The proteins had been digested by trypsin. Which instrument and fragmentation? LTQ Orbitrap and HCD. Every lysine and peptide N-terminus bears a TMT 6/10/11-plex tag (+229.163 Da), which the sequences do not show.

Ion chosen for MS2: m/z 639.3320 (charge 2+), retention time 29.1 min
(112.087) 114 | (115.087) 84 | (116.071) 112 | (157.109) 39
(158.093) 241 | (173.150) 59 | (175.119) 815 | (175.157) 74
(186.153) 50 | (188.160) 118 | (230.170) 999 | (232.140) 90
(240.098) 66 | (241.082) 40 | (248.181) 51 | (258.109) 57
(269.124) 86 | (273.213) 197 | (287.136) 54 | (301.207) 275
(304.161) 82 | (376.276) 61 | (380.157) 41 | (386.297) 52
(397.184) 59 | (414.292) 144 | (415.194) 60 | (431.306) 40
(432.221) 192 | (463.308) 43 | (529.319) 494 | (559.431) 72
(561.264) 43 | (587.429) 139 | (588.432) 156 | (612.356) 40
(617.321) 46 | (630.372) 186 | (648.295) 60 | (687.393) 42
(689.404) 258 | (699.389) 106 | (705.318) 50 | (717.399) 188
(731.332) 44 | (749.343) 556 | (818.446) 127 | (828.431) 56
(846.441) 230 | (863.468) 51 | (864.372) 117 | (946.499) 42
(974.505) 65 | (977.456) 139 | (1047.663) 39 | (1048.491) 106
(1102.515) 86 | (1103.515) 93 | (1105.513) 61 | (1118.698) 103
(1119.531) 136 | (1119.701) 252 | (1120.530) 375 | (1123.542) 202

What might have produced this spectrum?
ALDTSEQER - very high, 99%

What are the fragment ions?
intact tag (230.170); y1 (175.119); y6 (749.343); b3 (529.319); b1 (301.207); a5 (689.404); y1-NH3 (158.093); b6 (846.441); a1 (273.213); y3 (432.221); b5 (717.399); b4 (630.372); b2 (414.292); y8 (977.456); a6 (818.446); y7 (864.372); immonium R-NH3 (112.087); b5-H2O (699.389); y2 (304.161); internal EQ-H2O (240.098); b7 (974.505); y5 (648.295); y3-NH3 (415.194); internal EQ (258.109); b6-H2O (828.431); y2-NH3 (287.136); a2 (386.297); y6-H2O (731.332); y4 (561.264); b4-H2O (612.356); y1-H2O (157.109)

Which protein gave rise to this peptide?
E3 ubiquitin-protein ligase RFWD3 (RFWD3, Q6PCD5), residues 349 to 357.